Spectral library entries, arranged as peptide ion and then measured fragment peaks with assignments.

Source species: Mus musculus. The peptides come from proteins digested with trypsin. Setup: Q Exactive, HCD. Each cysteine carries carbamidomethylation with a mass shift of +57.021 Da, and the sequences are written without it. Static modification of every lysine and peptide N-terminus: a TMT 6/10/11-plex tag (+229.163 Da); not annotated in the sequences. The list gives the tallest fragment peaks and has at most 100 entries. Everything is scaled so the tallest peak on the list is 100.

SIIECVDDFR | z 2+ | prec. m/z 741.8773
102.055 (I=2) [immonium E]
103.055 (I=1)
110.072 (I=2)
112.087 (I=3) [immonium R-17]
113.071 (I=1)
115.087 (I=3)
116.071 (I=3)
120.081 (I=15) [immonium F]
133.043 (I=2) [immonium C(cam)]
136.076 (I=2)
140.082 (I=1)
157.108 (I=2) [y1-18]
158.093 (I=8) [y1-17]
175.119 (I=22) [y1]
175.156 (I=1)
176.160 (I=3)
186.153 (I=2)
188.160 (I=4)
190.098 (I=11)
197.129 (I=1)
230.170 (I=26) [cleaved tag]
232.112 (I=2)
235.108 (I=3)
243.134 (I=1) [int(IE)]
262.155 (I=2)
263.139 (I=2)
272.070 (I=1) [int(EC-18)]
287.151 (I=2)
287.192 (I=1)
289.207 (I=7) [a1]
290.080 (I=1) [int(EC)]
299.062 (I=2)
299.192 (I=2)
304.177 (I=1) [y2-18]
305.161 (I=10) [y2-17]
317.202 (I=23) [b1]
322.187 (I=100) [y2]
330.130 (I=1) [int(VDD)]
332.172 (I=1)
375.133 (I=1) [int(CVD)]
376.276 (I=5)
384.281 (I=1)
402.292 (I=9) [a2]
412.276 (I=3) [b2-18]
420.188 (I=1) [y3-17]
429.302 (I=1)
430.287 (I=22) [b2]
437.215 (I=9) [y3]
447.313 (I=3)
515.375 (I=3) [a3]
535.215 (I=1) [y4-17]
543.371 (I=13) [b3]
548.361 (I=2)
644.417 (I=3) [a4]
672.413 (I=13) [b4]
689.440 (I=1)
804.447 (I=3) [a5]
811.339 (I=2) [y6]
832.444 (I=7) [b5]
931.516 (I=2) [b6]
937.968 (I=1)
940.385 (I=2) [y7]
1046.539 (I=4) [b7]
1053.473 (I=2) [y8]
1161.567 (I=7) [b8]
1253.580 (I=1)
1310.610 (I=1)
1324.619 (I=1)
1325.626 (I=3)
1327.630 (I=3)
Reliability: high, 99%